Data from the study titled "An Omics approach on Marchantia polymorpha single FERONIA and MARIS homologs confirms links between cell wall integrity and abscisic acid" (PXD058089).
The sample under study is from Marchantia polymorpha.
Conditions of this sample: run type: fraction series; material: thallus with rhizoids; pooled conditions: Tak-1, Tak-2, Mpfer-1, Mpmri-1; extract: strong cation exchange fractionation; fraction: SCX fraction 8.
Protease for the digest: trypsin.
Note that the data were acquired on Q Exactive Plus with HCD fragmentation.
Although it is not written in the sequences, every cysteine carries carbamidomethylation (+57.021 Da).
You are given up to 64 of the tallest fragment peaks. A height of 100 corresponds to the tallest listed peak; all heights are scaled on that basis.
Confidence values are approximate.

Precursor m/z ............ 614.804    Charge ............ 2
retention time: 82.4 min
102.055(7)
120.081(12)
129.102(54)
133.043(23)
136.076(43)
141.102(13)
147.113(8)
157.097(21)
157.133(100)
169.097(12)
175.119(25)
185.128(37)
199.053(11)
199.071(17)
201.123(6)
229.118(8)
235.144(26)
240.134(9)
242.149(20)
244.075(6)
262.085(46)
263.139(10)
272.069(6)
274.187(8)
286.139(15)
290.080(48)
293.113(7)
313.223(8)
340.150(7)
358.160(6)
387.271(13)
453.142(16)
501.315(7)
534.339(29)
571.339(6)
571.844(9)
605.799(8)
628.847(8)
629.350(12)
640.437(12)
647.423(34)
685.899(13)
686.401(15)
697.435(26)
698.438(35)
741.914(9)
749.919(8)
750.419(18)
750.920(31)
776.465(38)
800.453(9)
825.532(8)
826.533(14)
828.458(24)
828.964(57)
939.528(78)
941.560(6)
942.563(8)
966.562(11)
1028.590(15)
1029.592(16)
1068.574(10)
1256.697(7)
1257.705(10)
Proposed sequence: CEYELFLVR, 99%
Elemental formula: C56H85N13O16S
Intensity explained: 36%
Bonds covered: 8 of 8
Observed mass: 1227.593 Da
Stretches of unproven order: none
Marked peaks: 175.12: y1, 274.19: y2, 387.27: y3, 534.34: y4, 647.42: y5, 776.47: y6, 939.53: y7, 1068.57: y8, 290.08: b2, 453.14: b3, 272.07: b2-H2O, 133.04: a1, 262.09: a2, 605.80: precursor-H2O++, 102.06: imm. E, 120.08: imm. F, 136.08: imm. Y
Probable second peptide in the scan: ALGVELDLSDKPVGLGVR, 3+, precursor 613.35. Ions: 185.13: b2, 242.15: b3, 501.32: y5, 697.44: y7, 825.53: y8